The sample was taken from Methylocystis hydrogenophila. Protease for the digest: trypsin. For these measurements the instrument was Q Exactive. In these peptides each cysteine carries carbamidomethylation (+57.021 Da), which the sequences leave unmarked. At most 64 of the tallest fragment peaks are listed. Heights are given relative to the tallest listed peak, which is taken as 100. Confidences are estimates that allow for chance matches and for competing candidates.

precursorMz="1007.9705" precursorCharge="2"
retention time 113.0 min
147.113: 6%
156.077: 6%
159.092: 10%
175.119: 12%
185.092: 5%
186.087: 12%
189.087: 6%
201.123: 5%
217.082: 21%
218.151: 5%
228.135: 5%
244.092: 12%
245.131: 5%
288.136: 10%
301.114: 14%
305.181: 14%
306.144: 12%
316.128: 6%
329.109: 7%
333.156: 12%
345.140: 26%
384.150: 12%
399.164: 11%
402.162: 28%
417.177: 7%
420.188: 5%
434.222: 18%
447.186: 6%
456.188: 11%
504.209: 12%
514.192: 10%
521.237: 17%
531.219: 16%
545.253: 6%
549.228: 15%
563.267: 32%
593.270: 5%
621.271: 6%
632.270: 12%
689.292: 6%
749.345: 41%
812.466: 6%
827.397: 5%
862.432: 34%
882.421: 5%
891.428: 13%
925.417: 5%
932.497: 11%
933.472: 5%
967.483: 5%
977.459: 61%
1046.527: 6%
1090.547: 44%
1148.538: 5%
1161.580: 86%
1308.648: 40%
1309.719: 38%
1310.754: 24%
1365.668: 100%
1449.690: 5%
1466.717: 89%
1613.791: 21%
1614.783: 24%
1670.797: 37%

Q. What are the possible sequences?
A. TDQGFTGFAIDLWEESAK, probability 0.99

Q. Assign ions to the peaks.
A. 147.113: y1; 218.151: y2; 305.181: y3; 434.222: y4; 563.267: y5; 749.345: y6; 862.432: y7; 977.459: y8; 1090.547: y9; 1161.580: y10; 1308.648: y11; 1365.668: y12; 1466.717: y13; 1613.791: y14; 1670.797: y15; 217.082: b2; 345.140: b3; 402.162: b4; 549.228: b5; 925.417: b9; 201.123: y2-NH3; 545.253: y5-H2O; 1449.690: y13-NH3; 827.397: y15-NH3++; 891.428: y16-NH3++; 384.150: b4-H2O; 531.219: b5-H2O; 632.270: b6-H2O; 689.292: b7-H2O; 189.087: a2; 521.237: a5; 186.087: int QG; 244.092: int DQ; 288.136: int WE-CO; 301.114: int DQG; 306.144: int GFT; 316.128: int WE; 333.156: int QGF; 159.092: imm. W; 1614.783: y14 isotope

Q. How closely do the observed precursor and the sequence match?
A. The m/z calculates to 1007.9733, so the error is -2.7 ppm.